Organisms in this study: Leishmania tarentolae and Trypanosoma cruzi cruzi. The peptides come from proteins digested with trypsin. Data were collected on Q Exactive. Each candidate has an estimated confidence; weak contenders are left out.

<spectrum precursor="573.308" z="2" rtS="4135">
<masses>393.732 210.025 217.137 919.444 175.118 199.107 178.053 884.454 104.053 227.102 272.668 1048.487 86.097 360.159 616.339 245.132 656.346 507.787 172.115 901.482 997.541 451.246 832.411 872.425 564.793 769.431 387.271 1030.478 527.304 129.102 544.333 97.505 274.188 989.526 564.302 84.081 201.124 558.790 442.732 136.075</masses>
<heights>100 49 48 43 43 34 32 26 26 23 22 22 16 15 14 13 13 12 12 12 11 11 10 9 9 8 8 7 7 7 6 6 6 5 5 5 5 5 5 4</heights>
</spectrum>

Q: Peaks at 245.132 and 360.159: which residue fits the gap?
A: The residue matching the gap of 115.027 is aspartate (D), residue mass 115.027.

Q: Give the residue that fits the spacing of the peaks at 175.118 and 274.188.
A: Observed 99.070, residue mass 99.068, matched to valine (V).

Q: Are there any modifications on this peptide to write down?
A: No.

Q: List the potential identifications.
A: MLDLENRVR (confident, 99%)

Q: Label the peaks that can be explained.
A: L/I immonium (86.10) | M immonium (104.05) | y(1) (175.12) | a(2) (217.14) | b(2) (245.13) | y(4) 2+ (272.67) | y(2) (274.19) | b(3) (360.16) | y(6) 2+ (393.73) | y(7)-NH3 2+ (442.73) | y(7) 2+ (451.25) | y(8) 2+ (507.79) | y(4)-NH3 (527.30) | y(4) (544.33) | precursor-H2O 2+ (564.30) | precursor-NH3 2+ (564.79) | y(5)-NH3 (656.35) | y(6)-NH3 (769.43) | b(7) (872.43) | y(7)-NH3 (884.45) | y(7) (901.48) | y(8)-NH3 (997.54)

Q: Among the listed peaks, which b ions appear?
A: b2, b3 and b7.

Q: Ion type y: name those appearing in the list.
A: y1, y2, y4, y6, y7 and y8.

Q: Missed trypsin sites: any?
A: The sequence shows 1: after R7.

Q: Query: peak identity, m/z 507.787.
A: It is y(8) 2+ at m/z 507.787: the last 8 residues (LDLENRVR), charge 2+.